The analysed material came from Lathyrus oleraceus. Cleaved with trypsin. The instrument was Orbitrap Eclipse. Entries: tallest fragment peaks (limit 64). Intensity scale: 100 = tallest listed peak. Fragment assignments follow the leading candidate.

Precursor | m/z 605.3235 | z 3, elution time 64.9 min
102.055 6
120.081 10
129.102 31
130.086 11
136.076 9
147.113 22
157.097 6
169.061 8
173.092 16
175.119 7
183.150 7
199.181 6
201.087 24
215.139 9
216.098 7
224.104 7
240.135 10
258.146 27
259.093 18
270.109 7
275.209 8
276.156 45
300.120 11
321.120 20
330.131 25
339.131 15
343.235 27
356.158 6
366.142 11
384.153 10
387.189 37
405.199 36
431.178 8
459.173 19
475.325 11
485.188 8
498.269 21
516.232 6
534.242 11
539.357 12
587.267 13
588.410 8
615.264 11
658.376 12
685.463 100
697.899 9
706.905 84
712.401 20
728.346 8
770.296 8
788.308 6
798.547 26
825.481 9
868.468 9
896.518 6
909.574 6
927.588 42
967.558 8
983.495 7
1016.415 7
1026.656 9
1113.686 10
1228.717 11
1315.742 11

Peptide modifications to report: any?
No, none to report.

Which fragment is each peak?
| m/z | ion |
|---|---|
| 147.113 | y1 +K |
| 275.209 | y2 +K |
| 475.325 | y4 +SL |
| 588.410 | y5 +L |
| 685.463 | y6 +P |
| 343.235 | y6++ |
| 798.547 | y7 +L |
| 927.588 | y8 +E |
| 1026.656 | y9 +V |
| 1113.686 | y10 +S |
| 1228.717 | y11 +D |
| 1315.742 | y12 +S |
| 658.376 | y12++ |
| 706.905 | y13++ +P |
| 788.308 | b8 |
| 1016.415 | b10 +VE |
| 129.102 | y1-H2O |
| 130.086 | y1-NH3 |
| 909.574 | y8-H2O |
| 697.899 | y13-H2O++ |
| 169.061 | b2-H2O |
| 270.109 | b3-H2O |
| 384.153 | b4-H2O |
| 770.296 | b8-H2O |
| 102.055 | a1 |
| 216.098 | int. TN |
| 300.120 | int. PSD |
| 431.178 | int. DSVE |
| 539.357 | int. PLSLK |
| 615.264 | int. PSDSVE |

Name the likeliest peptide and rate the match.
EGTNPSDSVELPLSLKK (almost certain)

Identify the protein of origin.
SET domain-containing protein (KIW84_053072, A0A9D4WTY8, Pisum sativum), residues 320 to 336.

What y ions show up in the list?
y1, y2, y4, y5, y6, y7, y8, y9, y10, y11, y12 and y13.

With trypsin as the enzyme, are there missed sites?
The count is 1, after K16.